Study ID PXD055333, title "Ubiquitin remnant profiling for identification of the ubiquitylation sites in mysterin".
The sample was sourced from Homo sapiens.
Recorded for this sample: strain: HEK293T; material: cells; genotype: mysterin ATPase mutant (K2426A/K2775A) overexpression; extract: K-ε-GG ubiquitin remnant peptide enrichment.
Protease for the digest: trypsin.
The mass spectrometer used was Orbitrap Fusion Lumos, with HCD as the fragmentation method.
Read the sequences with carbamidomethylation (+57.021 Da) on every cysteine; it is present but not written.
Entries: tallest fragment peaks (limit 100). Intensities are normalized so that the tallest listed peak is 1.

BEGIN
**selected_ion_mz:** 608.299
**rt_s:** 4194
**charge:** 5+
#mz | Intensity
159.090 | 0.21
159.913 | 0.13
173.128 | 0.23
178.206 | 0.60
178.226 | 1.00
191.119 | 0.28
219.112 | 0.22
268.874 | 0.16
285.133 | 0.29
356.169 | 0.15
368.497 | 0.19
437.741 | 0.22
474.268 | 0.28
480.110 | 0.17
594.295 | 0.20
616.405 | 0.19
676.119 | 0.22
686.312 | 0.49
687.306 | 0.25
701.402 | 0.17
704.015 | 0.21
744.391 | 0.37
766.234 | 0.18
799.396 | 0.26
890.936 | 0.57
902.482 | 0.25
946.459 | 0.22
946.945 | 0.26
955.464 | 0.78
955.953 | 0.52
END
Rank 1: FHAIGCLETVEGEK[+114.0429]QQEHEVQWLR - good, 90%
Elemental formula: C132H201N39O42S
Intensity explained: 41%
From protein: TNF receptor-associated factor 2 (TRAF2, Q12933)
Fragment ions: 159.090 (imm(W)), 285.133 (b2+), 356.169 (b3+), 594.295 (y13+++), 686.312 (b6+), 701.402 (y5+), 704.015 (y16+++), 799.396 (b7+), 890.936 (y13++), 946.459 (y14-H2O++), 946.945 (y14-NH3++), 955.464 (y14++)